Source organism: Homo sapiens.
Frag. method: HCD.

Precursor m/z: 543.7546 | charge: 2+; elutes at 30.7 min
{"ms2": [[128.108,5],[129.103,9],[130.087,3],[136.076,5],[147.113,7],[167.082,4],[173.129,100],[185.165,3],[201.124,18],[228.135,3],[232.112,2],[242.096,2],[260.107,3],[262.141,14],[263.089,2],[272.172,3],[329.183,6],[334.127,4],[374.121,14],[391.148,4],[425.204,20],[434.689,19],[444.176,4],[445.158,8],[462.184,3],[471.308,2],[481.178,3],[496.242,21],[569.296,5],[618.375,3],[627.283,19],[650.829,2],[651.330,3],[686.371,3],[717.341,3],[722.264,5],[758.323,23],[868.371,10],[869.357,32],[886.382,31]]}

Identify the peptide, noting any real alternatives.
- TVQMMAYDK	99%

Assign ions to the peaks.
129.103  y1-H2O
130.087  y1-NH3
136.076  immonium Y
147.113  y1
173.129  a2
201.124  b2
228.135  int VQ
232.112  int QM-CO
260.107  int QM
262.141  y2
263.089  int MM
329.183  b3
334.127  int MMA
391.148  int QMM
425.204  y3
434.689  y7-H2O(2+)
462.184  int QMMA
481.178  int MAYD
496.242  y4
627.283  y5
758.323  y6
868.371  y7-H2O
869.357  y7-NH3
886.382  y7

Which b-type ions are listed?
b2 and b3.